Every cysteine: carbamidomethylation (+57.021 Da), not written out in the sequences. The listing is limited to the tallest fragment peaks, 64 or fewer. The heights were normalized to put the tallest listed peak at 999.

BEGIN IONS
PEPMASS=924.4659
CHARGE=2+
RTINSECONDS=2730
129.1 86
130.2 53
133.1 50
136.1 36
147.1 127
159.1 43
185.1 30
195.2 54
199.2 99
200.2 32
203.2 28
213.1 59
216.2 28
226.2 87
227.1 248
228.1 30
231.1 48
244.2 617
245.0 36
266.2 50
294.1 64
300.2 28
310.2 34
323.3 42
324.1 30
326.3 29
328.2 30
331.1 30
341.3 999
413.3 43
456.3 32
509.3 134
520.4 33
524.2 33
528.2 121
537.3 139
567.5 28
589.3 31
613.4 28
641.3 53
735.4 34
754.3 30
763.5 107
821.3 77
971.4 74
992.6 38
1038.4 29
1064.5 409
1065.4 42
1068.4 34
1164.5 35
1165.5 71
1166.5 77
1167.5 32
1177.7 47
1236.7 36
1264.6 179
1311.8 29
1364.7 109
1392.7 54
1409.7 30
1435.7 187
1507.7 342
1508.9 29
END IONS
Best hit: SRPPVPEWDISQDPPK
Conf.: near certain
Alternative assignments: none in contention
Elemental formula: C83H126N22O26
Precursor error: -2.2 ppm
Explained intensity: 67%
Bonds covered: 8 of 15
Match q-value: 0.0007
Taxon: Homo sapiens
Measured neutral mass: 1846.917 Da
Specificity: one end was not made by the enzyme
Assigned peaks: y1-H2O (129.1), y1 (147.1), immonium W (159.1), a2 (216.2), b2-H2O or y2-H2O (226.2), b2-NH3 or y2-NH3 (227.1), y2 or b2 (244.2), y3 or b3 (341.3), y4 (456.3), a5 (509.3), b5-NH3 (520.4), b5 (537.3), a7 (735.4), b7 (763.5), b9 (1064.5), b9 isotope (1065.4), y9-NH3 (1068.4), b10 (1177.7), a11 (1236.7), b11 (1264.6), y11 (1311.8), a12 (1364.7), y13 (1507.7), y13 isotope (1508.9)

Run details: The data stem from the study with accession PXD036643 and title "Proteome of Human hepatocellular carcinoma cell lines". Organism of origin: Homo sapiens. Protein digestion was performed with trypsin. Mass spectrometer Q Exactive HF, fragmentation HCD. Fragment m/z values are accurate only to about 0.5.